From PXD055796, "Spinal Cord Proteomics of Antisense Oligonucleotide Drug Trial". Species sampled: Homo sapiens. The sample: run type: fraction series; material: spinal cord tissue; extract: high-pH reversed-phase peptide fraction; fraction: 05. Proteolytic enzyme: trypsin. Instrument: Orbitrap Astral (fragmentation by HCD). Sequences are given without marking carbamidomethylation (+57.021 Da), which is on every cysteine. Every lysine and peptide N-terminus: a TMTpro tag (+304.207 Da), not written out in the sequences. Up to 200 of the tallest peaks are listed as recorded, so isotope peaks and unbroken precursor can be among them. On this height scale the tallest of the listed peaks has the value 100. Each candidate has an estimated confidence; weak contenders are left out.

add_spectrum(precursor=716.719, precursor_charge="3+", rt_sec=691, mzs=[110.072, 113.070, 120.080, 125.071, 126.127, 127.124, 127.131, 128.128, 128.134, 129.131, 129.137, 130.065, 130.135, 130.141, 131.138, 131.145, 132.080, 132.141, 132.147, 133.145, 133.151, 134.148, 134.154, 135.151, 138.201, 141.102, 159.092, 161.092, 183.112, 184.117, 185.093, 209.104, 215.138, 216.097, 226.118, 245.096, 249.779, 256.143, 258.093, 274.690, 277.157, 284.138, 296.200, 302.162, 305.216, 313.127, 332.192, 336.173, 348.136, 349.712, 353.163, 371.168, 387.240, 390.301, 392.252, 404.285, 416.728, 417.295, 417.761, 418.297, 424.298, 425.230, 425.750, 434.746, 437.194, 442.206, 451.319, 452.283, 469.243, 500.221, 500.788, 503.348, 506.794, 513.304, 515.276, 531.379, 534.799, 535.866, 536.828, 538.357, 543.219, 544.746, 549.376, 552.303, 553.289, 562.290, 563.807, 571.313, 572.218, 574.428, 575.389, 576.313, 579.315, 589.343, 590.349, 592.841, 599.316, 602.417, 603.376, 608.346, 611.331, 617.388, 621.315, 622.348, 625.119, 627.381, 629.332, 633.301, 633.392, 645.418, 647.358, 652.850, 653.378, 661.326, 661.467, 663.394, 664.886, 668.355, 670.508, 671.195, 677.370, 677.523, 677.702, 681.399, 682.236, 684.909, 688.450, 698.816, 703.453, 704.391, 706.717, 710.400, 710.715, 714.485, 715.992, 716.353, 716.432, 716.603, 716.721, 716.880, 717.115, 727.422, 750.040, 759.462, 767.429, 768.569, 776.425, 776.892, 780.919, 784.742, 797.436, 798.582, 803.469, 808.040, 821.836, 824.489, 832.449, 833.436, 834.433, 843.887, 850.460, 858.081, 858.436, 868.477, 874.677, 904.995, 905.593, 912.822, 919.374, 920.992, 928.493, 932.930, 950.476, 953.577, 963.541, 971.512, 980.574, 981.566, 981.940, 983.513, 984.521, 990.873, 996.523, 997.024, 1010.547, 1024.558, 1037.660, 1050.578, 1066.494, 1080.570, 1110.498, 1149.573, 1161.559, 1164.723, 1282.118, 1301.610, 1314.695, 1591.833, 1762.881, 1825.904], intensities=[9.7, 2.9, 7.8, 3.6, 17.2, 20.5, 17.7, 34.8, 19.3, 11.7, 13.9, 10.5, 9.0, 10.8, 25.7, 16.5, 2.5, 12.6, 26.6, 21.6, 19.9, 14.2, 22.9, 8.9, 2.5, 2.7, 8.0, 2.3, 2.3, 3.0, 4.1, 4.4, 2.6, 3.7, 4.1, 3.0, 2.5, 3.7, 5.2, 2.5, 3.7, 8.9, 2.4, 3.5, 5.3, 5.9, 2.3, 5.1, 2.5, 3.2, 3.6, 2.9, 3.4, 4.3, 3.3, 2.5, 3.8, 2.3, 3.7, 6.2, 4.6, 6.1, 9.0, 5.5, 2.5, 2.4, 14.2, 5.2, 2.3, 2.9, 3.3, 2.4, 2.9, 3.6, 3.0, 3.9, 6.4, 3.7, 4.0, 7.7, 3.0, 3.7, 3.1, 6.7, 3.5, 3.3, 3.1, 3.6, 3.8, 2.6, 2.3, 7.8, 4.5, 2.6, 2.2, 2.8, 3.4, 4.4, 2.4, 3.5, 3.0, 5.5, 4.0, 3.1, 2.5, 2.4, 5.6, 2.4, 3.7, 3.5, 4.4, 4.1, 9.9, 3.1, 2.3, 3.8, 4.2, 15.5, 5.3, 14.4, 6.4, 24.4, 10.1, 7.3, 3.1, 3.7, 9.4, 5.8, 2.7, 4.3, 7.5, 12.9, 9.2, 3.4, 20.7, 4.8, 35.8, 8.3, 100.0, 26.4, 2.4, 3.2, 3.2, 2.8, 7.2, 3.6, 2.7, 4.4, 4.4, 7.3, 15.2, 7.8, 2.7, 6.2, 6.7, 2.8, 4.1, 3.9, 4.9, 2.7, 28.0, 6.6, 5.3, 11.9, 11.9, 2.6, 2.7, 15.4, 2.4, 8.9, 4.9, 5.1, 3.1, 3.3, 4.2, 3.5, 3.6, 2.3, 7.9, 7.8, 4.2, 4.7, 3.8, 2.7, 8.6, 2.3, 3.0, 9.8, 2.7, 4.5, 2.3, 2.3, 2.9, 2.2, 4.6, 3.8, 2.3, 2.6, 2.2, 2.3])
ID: FTDVTLSPWSGDSK
Est. probability: 0.99
Modified residues: only the fixed ones
Calculated mass: 2147.1396 Da
Bonds covered: 11 of 13
Protein match: Protein Aster-A (GRAMD1A, Q96CP6)
Protein positions: 403-416
Precursor neutral mass: 2147.135 Da
Peaks accounted for: 120.080 is imm. F, 126.127 is reporter ion, 127.124 is reporter ion, 127.131 is reporter ion, 128.128 is reporter ion, 128.134 is reporter ion, 129.131 is reporter ion, 129.137 is reporter ion, 130.135 is reporter ion, 130.141 is reporter ion, 131.138 is reporter ion, 131.145 is reporter ion, 132.141 is reporter ion, 132.147 is reporter ion, 133.145 is reporter ion, 133.151 is reporter ion, 134.148 is reporter ion, 134.154 is reporter ion, 135.151 is reporter ion, 159.092 is imm. W, 305.216 is tag ion, 451.319 is y_1, 452.283 is b_1, 538.357 is y_2, 543.219 is internal PWSGD, 653.378 is y_3, 668.355 is b_3, 710.400 is y_4, 710.715 is precursor-H2O+++, 716.721 is precursor+++, 767.429 is b_4, 797.436 is y_5, 850.460 is b_5-H2O, 868.477 is b_5, 963.541 is b_6-H2O, 983.513 is y_6, 984.521 is y_6 13C, 1050.578 is b_7-H2O, 1080.570 is y_7, 1149.573 is y_8-H2O